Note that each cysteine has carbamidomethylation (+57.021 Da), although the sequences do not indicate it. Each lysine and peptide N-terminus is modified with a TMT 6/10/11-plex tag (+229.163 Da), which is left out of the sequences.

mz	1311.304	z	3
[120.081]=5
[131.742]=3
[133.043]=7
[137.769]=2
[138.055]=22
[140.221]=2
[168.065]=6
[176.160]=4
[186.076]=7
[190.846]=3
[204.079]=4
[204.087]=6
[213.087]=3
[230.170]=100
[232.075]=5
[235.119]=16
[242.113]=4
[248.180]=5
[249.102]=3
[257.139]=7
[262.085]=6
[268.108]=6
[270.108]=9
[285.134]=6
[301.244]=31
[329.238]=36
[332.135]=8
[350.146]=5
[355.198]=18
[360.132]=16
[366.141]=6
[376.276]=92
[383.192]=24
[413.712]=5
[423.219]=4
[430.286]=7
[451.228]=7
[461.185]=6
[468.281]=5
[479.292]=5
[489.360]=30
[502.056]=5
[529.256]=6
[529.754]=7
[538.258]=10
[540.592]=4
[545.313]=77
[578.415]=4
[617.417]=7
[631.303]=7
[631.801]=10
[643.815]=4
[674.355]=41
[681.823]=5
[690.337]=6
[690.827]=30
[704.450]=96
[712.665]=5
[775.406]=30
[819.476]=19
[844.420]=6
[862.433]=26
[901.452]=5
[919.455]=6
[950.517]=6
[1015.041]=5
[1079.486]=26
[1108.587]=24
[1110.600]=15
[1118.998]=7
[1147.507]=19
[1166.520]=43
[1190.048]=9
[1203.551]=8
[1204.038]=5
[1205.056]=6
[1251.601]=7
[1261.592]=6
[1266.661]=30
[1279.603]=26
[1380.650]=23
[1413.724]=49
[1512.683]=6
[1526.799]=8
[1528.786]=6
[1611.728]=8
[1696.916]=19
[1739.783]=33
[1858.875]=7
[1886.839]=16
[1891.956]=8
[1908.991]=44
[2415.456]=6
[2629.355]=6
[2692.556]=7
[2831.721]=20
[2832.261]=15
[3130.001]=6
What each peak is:
ion	m/z
imm F	120.081
imm C(cam)	133.043
int CA-CO	204.079
int PD	213.087
cleaved tag	230.170
int CA	232.075
int HP	235.119
int FH-CO	257.139
int TC	262.085
int PDG	270.108
int FH	285.134
a1	301.244
b1	329.238
int HPD	350.146
int CAQ	360.132
y1	376.276
int PDGL	383.192
b2	430.286
y2	489.360
b3	545.313
y3	617.417
b4	674.355
y4	704.450
b5	775.406
y5	819.476
b6-H2O	844.420
b6	862.433
b7-H2O	901.452
b7	919.455
y6	950.517
b8	1079.486
y8	1108.587
b9	1166.520
b20++	1203.551
a10	1251.601
b10-H2O	1261.592
y10	1266.661
b10	1279.603
b11	1380.650
y11	1413.724
y12	1526.799
b13	1611.728
y14	1696.916
b14	1739.783
b15	1886.839
y16-NH3	1891.956
y16	1908.991
Rank 1: VTDETSGCSLTCAQFHPDGLIFGTGTMDSQIK (prob. 0.99)
Formula: C162[13C]8H269N41[15N]2O57S3
Monoisotopic mass: 3930.8844 Da
Explained intensity: 74%
Bonds covered: 26 of 31
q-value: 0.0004
Organism: Homo sapiens
Neutral mass: 3930.890 Da
Order taken from the database: C12-A13, P17-D18, G19-L20, G23-T24, G25-T26

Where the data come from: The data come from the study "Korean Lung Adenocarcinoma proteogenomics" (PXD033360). Species: Homo sapiens. Sample conditions: material: lung tissue; clinical group: never-smoker lung adenocarcinoma without EGFR or ALK alteration; extract: tryptic peptides, high-pH reversed-phase fraction, global proteome; fraction: 14. The proteins underwent trypsin digestion. Acquisition details: instrument Q Exactive, fragmentation HCD.